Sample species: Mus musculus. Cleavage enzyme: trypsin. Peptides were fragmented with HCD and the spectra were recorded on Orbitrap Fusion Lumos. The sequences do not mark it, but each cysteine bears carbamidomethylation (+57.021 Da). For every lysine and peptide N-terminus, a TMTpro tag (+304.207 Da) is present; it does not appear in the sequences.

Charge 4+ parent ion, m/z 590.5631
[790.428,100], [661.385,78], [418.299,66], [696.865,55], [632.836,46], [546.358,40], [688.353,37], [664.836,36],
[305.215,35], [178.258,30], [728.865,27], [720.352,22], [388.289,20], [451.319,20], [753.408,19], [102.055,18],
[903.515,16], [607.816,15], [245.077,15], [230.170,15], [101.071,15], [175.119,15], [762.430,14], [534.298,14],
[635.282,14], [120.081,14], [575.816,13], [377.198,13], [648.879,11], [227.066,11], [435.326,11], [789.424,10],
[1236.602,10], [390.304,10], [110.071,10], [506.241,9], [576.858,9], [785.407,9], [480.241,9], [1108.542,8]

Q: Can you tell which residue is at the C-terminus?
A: Arginine (R)

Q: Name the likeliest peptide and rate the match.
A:
1) LQDEIQNM(+15.99)KEEMAR	near certain, 99%

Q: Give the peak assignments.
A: [(790.43, "b(4)+"), (661.39, "b(3)+"), (418.30, "b(1)+"), (696.87, "y(9)-CH4SO++"), (632.84, "y(8)-CH4SO++"), (546.36, "b(2)+"), (664.84, "y(8)++"), (305.22, "tag ion"), (728.87, "y(9)++"), (720.35, "y(9)-NH3++"), (753.41, "y(10)-CH4SO++"), (102.06, "immonium E"), (903.52, "b(5)+"), (607.82, "y(7)++"), (245.08, "int. DE"), (101.07, "immonium Q"), (175.12, "y(1)+"), (762.43, "a(4)+"), (534.30, "y(6)++"), (635.28, "y(5)+"), (575.82, "y(7)-CH4SO++"), (377.20, "y(3)+"), (227.07, "int. DE-H2O"), (390.30, "a(1)+"), (506.24, "y(4)+"), (785.41, "y(10)++")]

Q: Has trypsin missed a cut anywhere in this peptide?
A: 1; cleavage was missed after K9.

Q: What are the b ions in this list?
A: b1, b2, b3, b4 and b5.